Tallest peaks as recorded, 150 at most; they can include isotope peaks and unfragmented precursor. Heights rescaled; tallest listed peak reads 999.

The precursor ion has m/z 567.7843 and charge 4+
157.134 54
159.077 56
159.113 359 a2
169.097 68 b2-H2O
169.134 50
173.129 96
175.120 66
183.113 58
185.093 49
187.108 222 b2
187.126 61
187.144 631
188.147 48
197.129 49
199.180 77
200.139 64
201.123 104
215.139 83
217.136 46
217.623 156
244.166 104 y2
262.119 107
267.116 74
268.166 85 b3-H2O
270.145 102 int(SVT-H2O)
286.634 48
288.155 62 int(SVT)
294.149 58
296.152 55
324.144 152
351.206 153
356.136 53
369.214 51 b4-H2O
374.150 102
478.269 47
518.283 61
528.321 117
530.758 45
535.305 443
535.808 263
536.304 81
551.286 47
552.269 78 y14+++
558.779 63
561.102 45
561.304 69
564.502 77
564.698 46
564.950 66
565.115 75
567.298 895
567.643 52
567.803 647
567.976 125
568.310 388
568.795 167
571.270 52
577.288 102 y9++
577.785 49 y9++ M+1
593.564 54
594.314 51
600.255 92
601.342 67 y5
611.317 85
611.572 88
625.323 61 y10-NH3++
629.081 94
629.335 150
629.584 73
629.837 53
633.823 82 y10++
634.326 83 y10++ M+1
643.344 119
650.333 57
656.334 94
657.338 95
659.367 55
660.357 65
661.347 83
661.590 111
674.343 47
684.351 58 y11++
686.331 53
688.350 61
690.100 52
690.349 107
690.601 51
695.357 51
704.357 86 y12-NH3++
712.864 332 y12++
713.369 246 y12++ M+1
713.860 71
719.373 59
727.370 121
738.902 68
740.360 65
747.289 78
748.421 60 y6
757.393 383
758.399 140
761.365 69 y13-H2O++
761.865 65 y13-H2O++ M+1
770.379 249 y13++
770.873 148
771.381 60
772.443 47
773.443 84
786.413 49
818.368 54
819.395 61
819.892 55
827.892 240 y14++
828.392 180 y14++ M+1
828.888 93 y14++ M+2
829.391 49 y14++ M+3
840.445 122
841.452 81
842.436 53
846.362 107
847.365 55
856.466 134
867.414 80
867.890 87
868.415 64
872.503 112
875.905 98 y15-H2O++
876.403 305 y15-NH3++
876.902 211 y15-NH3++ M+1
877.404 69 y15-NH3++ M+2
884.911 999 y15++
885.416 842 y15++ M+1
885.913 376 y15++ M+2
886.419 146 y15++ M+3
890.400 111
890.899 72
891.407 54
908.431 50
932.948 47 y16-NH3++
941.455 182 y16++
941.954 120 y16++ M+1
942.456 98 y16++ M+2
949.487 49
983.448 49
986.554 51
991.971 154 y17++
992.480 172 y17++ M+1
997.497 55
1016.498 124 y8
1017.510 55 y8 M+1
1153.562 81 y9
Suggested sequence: VSVTINDDGTLHMHFSRNPK
How sure: very high, 99%
Modifications: none
Chemical formula: C97H154N30O31S
Calculated monoisotopic mass: 2267.1117 Da
Mass error: -1.6 ppm
Share of listed intensity explained: 40%
From protein: RNA-binding protein NOB1 (Nob1, Q8BW10)

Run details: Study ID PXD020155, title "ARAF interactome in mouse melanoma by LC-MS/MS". Organism: Mus musculus. The sample: strain: NRAS-mutated mouse melanoma cells; material: cultured melanoma cells; medium: HAM F-12 with 10% fetal bovine serum; extract: anti-ARAF immunoprecipitation, on-bead tryptic digest. For digestion, trypsin was used. Acquisition: HCD on Q Exactive HF-X.